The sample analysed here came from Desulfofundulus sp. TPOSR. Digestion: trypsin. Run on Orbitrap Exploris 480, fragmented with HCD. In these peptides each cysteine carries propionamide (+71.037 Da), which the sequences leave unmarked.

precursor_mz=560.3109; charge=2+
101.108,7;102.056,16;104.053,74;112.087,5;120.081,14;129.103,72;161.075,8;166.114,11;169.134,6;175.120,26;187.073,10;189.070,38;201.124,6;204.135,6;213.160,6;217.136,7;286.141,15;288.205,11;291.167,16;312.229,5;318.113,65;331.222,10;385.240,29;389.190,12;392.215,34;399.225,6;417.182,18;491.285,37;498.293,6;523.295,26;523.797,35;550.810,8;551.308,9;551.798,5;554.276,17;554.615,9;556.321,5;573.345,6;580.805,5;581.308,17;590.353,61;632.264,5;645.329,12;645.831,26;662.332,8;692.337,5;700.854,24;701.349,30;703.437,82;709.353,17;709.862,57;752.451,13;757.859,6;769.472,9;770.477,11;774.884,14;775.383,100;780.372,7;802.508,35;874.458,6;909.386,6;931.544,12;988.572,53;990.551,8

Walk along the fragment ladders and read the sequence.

The precursor at m/z 560.3109 with charge 2+ has a neutral mass of 1118.607 Da.

y ladder as read from the C-terminus, with water plus a proton (19.018) as the base:
y2 204.135: +185.117 = a gap, perhaps G + K
y3 291.167: +87.032 = S
y4 392.215: +101.048 = T
y5 491.285: +99.070 = V
y6 590.353: +99.068 = V
y7 703.437: +113.084 = L/I
y8 802.508: +99.071 = V
y9 931.544: +129.036 = E
y10 988.572: +57.028 = G
Delta (MH+ - last y): 131.04 = M

b series, read from the N-terminus, starting from a proton (1.007):
b2 189.070: +188.063 = a gap, perhaps G + M, or S + T
b3 318.113: +129.043 = E
b4 417.182: +99.069 = V

So far the sequence reads MGEVLVVTS[gap 185.117], with masses in place of the unread parts. Leu and Ile weigh the same, so both are written L.

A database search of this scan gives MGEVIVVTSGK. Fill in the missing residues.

- GK: calculated 185.116, observed 185.117
Peptide mass: 1118.601 Da (calculated).

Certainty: near certain
Peak identities:
  703.44 y(7)
  104.05 immonium M
  129.10 y(1)-H2O
  318.11 b(3)
  590.35 y(6)
  988.57 y(10)
  189.07 b(2)
  491.29 y(5)
  802.51 y(8)
  392.22 y(4)
  417.18 b(4)
  291.17 y(3)
  102.06 immonium E
  286.14 internal-GEV
  931.54 y(9)
  187.07 internal-GE
  551.31 p-H2O++
  161.08 a(2)
  101.11 immonium K
  201.12 internal-VT
  213.16 internal-VI
  204.14 y(2)
  399.23 internal-GEVI
  312.23 internal-VIV
  551.80 p-NH3++